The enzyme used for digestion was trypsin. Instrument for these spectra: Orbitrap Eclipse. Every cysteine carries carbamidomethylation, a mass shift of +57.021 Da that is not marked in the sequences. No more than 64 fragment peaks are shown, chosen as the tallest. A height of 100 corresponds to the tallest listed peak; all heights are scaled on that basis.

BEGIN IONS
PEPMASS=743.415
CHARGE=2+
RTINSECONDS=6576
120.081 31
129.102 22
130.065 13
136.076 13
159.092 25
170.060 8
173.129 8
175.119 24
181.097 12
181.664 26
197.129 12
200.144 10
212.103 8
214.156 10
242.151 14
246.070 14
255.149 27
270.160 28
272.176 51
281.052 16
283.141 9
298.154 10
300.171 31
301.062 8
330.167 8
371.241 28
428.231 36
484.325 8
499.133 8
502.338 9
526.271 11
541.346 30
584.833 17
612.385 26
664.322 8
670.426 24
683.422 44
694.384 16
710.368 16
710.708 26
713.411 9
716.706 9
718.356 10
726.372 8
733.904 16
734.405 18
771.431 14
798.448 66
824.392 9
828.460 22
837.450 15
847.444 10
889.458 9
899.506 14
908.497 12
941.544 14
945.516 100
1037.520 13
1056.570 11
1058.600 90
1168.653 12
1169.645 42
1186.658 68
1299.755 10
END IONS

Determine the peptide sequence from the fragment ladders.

Precursor m/z = 743.415, charge = 2+, neutral mass = 1484.815 Da.

Here is the y series, read from the C-terminus and starting from water plus a proton (19.018):
y1 175.119: +156.101 = R
y3 371.241: +196.122 = a gap that fits P + V (order open)
y4 484.325: +113.084 = L/I
y5 541.346: +57.021 = G
y6 612.385: +71.039 = A
y7 683.422: +71.037 = A
y8 798.448: +115.026 = D
y9 945.516: +147.068 = F
y10 1058.600: +113.084 = L/I
y11 1186.658: +128.058 = Q
y12 1299.755: +113.097 = L/I
Last y -> MH+ (whole peptide): 186.07 = W

b series, N-terminal end first, starting from the mass of a proton (1.007):
b2 300.171: +299.164 = a gap that fits L/I + W (order open)
b3 428.231: +128.060 = Q

Putting the steps together: WLQLFDAAGL[gap 196.122]R. This is not a full sequence. L = Leu or Ile.

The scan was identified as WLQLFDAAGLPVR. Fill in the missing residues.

- PV: calculated 196.121, observed 196.122
Whole peptide: calculated 1484.814 Da, measured 1484.815.

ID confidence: 0.99
Explained peaks: 120.081 imm(F), 159.092 imm(W), 175.119 y1, 197.129 int PV, 214.156 int LQ-CO, 242.151 int LQ, 272.176 a2, 300.171 b2, 371.241 y3, 428.231 b3, 484.325 y4, 541.346 y5, 584.833 y11-H2O++, 612.385 y6, 683.422 y7, 734.405 prec-H2O++, 798.448 y8, 945.516 y9, 1058.600 y10, 1168.653 y11-H2O, 1186.658 y11, 1299.755 y12